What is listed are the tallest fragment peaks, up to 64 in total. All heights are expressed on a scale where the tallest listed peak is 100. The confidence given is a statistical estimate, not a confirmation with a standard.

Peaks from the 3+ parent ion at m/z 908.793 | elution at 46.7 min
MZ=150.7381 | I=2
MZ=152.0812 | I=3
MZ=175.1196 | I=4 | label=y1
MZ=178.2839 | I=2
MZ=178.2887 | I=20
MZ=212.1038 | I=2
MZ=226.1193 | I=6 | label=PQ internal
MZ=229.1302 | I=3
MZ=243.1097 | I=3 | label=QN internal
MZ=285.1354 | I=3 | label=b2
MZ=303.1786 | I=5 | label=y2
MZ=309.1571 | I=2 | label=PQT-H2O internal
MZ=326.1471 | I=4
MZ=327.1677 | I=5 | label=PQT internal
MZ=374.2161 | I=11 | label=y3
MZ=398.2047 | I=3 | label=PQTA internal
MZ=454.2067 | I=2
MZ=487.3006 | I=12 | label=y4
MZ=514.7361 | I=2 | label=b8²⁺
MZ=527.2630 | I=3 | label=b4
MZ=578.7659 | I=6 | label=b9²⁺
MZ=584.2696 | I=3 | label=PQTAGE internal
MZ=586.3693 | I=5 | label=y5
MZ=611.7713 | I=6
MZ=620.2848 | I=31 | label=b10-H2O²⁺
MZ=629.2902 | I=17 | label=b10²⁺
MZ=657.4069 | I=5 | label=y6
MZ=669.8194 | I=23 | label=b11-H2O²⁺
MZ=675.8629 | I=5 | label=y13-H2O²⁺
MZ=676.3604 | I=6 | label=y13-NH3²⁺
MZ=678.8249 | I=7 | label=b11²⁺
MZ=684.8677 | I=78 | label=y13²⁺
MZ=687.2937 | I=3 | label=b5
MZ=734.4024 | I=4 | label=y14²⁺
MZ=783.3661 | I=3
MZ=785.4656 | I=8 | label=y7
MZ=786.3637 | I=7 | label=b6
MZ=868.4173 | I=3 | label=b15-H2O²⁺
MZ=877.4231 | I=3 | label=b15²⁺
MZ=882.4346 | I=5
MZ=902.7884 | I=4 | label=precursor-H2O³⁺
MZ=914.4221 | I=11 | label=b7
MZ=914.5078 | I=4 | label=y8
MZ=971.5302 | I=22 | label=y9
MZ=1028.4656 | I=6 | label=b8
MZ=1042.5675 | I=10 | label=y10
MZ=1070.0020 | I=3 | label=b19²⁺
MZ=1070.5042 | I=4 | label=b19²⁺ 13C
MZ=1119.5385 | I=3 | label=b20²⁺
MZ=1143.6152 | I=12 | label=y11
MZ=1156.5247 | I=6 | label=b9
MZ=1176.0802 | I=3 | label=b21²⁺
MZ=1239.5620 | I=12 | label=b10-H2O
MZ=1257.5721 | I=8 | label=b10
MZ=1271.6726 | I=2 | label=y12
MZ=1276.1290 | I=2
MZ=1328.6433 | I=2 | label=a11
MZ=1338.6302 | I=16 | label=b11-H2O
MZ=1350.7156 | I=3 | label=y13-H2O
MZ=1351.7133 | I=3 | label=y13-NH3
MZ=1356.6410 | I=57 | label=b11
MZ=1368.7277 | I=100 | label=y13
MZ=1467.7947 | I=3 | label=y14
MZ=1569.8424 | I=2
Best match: HFIEC(+57.02)VQNQTVPQTAGEQAVLAQR
Confidence: firm, 99%
PTMs: carbamidomethylation on C5 | Matched intensity: 91% | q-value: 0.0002 | Protein: Putative oxidoreductase YceM (yceM, P75931) | Species: Escherichia coli | Precursor neutral mass: 2723.357 Da | Residues the ladder does not order: H1-F2, I3-E4

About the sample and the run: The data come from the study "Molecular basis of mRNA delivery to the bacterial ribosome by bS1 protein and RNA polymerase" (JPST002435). The sample was taken from Escherichia coli. Experimental condition: fraction: peptide SEC fraction 8. enzyme=trypsin. Mass spectrometer: Orbitrap Fusion Lumos. Fragmentation method: HCD.